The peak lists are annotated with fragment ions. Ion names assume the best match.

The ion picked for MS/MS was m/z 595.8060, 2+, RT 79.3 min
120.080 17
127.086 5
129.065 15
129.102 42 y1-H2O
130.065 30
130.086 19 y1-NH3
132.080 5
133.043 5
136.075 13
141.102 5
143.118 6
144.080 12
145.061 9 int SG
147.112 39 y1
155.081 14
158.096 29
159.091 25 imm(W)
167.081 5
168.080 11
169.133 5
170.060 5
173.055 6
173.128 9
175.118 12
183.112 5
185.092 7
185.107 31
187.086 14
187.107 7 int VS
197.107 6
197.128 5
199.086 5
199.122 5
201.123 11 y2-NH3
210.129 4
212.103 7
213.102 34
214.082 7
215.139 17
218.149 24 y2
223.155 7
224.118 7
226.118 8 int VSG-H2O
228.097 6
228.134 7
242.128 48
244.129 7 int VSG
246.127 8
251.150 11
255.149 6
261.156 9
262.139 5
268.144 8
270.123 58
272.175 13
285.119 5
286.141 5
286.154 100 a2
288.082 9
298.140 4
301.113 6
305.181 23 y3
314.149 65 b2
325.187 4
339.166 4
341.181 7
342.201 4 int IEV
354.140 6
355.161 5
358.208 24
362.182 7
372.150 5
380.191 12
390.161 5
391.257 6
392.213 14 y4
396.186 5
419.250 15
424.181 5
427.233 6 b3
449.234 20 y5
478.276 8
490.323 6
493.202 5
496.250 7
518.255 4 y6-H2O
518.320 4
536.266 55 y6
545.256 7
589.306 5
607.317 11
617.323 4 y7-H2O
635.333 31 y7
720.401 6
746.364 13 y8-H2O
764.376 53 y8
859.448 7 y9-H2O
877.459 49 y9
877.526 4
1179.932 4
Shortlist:
1. [Delta:H(2)C(2)]-TWIEVSGSSAK: moderate, 80%

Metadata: The analysed material came from Homo sapiens. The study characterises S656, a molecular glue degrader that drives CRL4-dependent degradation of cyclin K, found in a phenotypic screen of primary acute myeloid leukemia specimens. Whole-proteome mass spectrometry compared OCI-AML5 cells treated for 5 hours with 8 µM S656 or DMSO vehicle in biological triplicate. Cleavage enzyme: trypsin. These are HCD spectra acquired on Q Exactive HF.